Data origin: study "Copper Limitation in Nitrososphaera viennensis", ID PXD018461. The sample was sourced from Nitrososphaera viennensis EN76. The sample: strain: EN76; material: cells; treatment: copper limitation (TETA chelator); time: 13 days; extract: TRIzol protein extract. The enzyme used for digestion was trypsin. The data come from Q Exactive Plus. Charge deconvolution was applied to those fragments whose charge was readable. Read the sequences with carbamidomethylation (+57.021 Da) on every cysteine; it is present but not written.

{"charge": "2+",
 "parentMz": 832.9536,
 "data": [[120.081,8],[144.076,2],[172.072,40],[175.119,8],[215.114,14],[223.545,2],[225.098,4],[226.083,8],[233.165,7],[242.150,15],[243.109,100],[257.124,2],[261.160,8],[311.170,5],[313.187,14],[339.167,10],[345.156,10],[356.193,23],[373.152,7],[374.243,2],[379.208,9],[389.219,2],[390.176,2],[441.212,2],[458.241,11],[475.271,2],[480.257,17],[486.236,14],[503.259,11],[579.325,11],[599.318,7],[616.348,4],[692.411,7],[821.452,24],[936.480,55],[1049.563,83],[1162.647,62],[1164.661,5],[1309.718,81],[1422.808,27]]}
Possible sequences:
1. NGALFILDEIVTGFR 99%
Calculated monoisotopic mass: 1663.8934 Da; Share of listed intensity explained: 91%; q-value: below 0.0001; Protein match: Glutamate-1-semialdehyde 2,1-aminomutase (hemL1, A0A060HG29); Organism: Nitrososphaera viennensis
Labelled peaks: 120.081 F immonium, 144.076 a2, 172.072 b2, 175.119 y1, 215.114 a3, 225.098 b3-H2O, 226.083 b3-NH3, 233.165 internal-LF-CO, 242.150 internal-GAL, 243.109 b3, 261.160 internal-LF, 339.167 b4-NH3, 356.193 b4, 374.243 internal-LFI, 379.208 y3, 389.219 internal-GALF, 480.257 y4, 486.236 b5-NH3, 503.259 b5, 579.325 y5, 599.318 b6-NH3, 616.348 b6, 692.411 y6, 821.452 y7, 936.480 y8, 1049.563 y9, 1162.647 y10, 1309.718 y11, 1422.808 y12